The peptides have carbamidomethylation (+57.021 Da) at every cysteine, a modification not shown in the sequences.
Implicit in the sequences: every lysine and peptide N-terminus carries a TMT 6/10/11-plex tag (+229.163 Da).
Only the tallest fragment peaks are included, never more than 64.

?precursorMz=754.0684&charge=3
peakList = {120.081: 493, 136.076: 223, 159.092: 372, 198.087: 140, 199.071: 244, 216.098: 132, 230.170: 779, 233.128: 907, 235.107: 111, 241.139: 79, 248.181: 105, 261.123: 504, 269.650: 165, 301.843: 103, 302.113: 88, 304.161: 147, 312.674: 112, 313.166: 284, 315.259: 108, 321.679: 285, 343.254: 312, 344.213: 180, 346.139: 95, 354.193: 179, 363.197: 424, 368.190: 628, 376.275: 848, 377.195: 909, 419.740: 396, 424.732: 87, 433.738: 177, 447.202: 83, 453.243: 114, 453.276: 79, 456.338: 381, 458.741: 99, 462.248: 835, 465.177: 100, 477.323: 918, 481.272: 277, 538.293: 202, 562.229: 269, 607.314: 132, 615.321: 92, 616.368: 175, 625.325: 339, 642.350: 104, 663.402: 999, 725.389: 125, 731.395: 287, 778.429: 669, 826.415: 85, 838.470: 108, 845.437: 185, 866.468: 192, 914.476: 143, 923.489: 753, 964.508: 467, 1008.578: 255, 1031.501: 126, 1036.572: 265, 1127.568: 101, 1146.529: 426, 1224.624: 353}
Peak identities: 376.275 [y1 +K], 477.323 [y2 +T], 663.402 [y3 +W], 778.429 [y4 +D], 964.508 [y5 +W], 1127.568 [y6 +Y], 1224.624 [y7 +P], 344.213 [b1 +N], 481.272 [b2 +H], 241.139 [b2^2], 538.293 [b3 +G], 269.650 [b3^2], 625.325 [b4 +S], 313.166 [b4^2], 377.195 [b5^2 +Q], 866.468 [b6 +I], 433.738 [b6^2], 923.489 [b7 +G], 462.248 [b7^2], 1036.572 [b8 +I], 607.314 [b4-H2O], 304.161 [b4-H2O^2], 368.190 [b5-H2O^2], 424.732 [b6-H2O^2], 453.243 [b7-H2O^2], 453.276 [a2], 838.470 [a6], 1008.578 [a8], 198.087 [internal-SQ-H2O], 216.098 [internal-SQ], 233.128 [internal-PY-CO], 261.123 [internal-PY], 302.113 [internal-WD], 447.202 [internal-PYW], 465.177 [internal-YWD], 562.229 [internal-PYWD], 136.076 [imm(Y)], 159.092 [imm(W)], 230.170 [cleaved tag]
Assignment: NHGSQIGIPYWDWTK
Match probability: 99%
Theoretical neutral mass: 2259.1842 Da | Intensity explained: 73% | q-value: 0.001 | Precursor neutral mass: 2259.183 Da

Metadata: The sample derives from Haliotis discus hannai. Sample details: run type: fraction series; material: cerebral ganglion; time of day: 00:00 (group D) and 12:00 (group L) mixed in TMT set. The proteins were cleaved with trypsin. Mass spectrometer: LTQ FT. Fragmentation method: HCD.